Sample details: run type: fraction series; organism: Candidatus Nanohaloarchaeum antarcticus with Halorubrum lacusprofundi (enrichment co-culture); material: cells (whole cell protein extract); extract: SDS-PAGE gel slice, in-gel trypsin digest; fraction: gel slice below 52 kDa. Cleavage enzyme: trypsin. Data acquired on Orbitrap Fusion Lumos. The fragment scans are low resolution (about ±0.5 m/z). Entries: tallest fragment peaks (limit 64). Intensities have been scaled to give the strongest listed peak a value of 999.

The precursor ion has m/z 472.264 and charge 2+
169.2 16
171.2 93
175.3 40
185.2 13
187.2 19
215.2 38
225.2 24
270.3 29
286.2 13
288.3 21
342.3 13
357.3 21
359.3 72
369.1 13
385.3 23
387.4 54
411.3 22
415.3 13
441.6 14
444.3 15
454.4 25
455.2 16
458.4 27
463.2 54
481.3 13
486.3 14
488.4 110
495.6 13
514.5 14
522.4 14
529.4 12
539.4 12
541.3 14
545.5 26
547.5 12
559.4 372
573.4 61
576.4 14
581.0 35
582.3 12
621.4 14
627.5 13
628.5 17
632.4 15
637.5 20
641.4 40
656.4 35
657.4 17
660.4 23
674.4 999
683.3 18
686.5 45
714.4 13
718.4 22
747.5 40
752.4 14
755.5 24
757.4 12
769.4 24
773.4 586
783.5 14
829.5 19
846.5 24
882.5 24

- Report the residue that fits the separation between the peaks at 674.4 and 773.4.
  The gap amounts to 99.0; the matching residue is valine (V) at residue mass 99.1.

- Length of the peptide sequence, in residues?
  Number of residues: 9.

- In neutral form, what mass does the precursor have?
  M = (m/z − 1.00728) × 2 = 942.513 Da.

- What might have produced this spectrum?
  1) GLVDAEALR - very strong, 99%

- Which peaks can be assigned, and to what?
  175.3: y1, 288.3: y2, 359.3: y3, 488.4: y4, 559.4: y5, 674.4: y6, 773.4: y7, 387.4: y7++, 171.2: b2, 385.3: b4, 769.4: b8, 755.5: y7-H2O, 357.3: a4

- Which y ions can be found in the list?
  y1, y2, y3, y4, y5, y6 and y7.

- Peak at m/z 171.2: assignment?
  That's b2 at m/z 171.2, in other words the first 2 residues (GL), charge 1+.

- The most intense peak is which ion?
  It is y6 at m/z 674.4: the last 6 residues (DAEALR), charge 1+.

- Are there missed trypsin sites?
  It has none.